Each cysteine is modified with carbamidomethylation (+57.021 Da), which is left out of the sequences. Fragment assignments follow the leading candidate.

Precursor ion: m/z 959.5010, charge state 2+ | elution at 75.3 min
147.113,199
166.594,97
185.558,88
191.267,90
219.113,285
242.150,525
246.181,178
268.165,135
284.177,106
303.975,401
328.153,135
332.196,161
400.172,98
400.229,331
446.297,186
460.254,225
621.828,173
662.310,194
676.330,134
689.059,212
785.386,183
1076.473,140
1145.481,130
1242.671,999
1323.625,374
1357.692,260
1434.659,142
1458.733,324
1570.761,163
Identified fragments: 147.113: y1; 246.181: y2; 446.297: y4; 1242.671: y12; 621.828: y12^2; 1357.692: y13; 1458.733: y14; 219.113: b2; 332.196: b3; 460.254: b4; 676.330: b6; 785.386: y15-NH3^2; 242.150: internal IQ
Rank 1: FAIQTDPNSNDGLVTVVK, probability 90%
Calculated monoisotopic mass: 1916.9844 Da; Mass error: +1.6 ppm; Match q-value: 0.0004; Order not fixed by the main ion series: F1-A2, P7-V14, T15-V16

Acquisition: The specimen is from Bos taurus. The sample: material: hypothalamic arcuate nucleus. The digestion used trypsin. Acquisition: HCD on Q Exactive HF.